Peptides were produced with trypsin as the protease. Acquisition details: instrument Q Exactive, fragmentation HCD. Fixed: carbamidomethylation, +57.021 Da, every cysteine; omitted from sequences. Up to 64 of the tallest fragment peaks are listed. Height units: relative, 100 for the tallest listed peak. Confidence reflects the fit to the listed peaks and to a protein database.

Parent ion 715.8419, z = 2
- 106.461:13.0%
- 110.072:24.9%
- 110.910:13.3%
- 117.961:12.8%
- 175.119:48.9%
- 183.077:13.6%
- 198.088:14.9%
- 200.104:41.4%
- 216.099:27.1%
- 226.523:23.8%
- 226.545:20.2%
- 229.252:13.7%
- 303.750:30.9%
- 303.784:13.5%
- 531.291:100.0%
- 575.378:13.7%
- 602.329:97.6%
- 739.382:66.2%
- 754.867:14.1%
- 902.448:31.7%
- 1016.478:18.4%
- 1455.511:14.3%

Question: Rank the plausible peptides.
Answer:
1. AQNTNYHAPTSAR - 99%

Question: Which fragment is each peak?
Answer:
175.119 → y1
531.291 → y5
602.329 → y6
739.382 → y7
902.448 → y8
1016.478 → y9
200.104 → b2
183.077 → b2-NH3
198.088 → internal-NT-H2O
216.099 → internal-NT
110.072 → imm(H)

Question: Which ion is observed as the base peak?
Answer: m/z 531.291 is y5: the last 5 residues (PTSAR), charge 1+.

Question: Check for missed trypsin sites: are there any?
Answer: Missed sites: 0.

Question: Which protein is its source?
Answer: Protein ROP (Rop, Q07327), residues 514 to 526.

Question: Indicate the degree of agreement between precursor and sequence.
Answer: Using the theoretical m/z of 715.8422, one obtains an error of -0.4 ppm.